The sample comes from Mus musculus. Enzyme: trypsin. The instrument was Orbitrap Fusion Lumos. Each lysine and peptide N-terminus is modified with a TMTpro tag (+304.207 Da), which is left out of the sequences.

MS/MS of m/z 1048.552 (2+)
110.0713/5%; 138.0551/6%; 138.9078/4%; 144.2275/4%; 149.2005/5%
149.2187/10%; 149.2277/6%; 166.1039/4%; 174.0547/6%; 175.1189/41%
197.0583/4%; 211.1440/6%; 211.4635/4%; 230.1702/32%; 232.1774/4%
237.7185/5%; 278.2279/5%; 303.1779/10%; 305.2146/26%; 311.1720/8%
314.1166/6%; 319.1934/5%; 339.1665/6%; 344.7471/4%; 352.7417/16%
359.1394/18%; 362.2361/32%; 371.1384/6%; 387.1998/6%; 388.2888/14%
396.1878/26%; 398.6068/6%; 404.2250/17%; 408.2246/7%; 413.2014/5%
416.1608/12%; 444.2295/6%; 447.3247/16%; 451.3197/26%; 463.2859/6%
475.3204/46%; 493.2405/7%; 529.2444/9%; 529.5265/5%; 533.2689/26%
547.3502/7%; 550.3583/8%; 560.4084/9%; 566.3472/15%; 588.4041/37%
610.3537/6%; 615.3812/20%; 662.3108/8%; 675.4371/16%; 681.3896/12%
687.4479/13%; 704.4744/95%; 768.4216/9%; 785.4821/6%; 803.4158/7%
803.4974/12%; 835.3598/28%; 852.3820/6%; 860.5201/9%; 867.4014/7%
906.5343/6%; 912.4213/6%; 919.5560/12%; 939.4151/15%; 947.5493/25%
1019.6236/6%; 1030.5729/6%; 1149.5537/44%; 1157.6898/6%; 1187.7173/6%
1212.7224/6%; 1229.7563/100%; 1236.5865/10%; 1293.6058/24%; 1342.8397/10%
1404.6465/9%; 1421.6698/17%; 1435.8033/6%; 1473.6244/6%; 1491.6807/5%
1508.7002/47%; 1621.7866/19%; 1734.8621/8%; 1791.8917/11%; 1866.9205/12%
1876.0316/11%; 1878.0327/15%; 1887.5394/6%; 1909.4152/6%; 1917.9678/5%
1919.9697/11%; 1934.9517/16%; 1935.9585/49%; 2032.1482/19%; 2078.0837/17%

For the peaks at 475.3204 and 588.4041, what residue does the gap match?
It works out to 113.0837, which fits leucine or isoleucine (L/I) (residue mass 113.0841).

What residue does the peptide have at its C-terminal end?
That is arginine (R).

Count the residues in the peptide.
Residues: 16.

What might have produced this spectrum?
1. GLLSQGSPLSW[Trp->Kynurenin]EETQR - good

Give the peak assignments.
175.1189 y1, 303.1779 y2, 404.2250 y3, 533.2689 y4, 662.3108 y5, 852.3820 y6, 939.4151 y7, 1149.5537 y9, 1236.5865 y10, 1293.6058 y11, 1421.6698 y12, 1508.7002 y13, 1621.7866 y14, 1734.8621 y15, 362.2361 b1, 475.3204 b2, 588.4041 b3, 675.4371 b4, 803.4974 b5, 860.5201 b6, 947.5493 b7, 1157.6898 b9, 387.1998 y3-NH3, 835.3598 y6-NH3, 1404.6465 y12-NH3, 1491.6807 y13-NH3, 785.4821 b5-H2O, 447.3247 a2, 560.4084 a3, 919.5560 a7, 305.2146 tag ion

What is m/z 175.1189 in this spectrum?
The peak at m/z 175.1189 is the ion y1, which here means the last residue (R), charge 1+.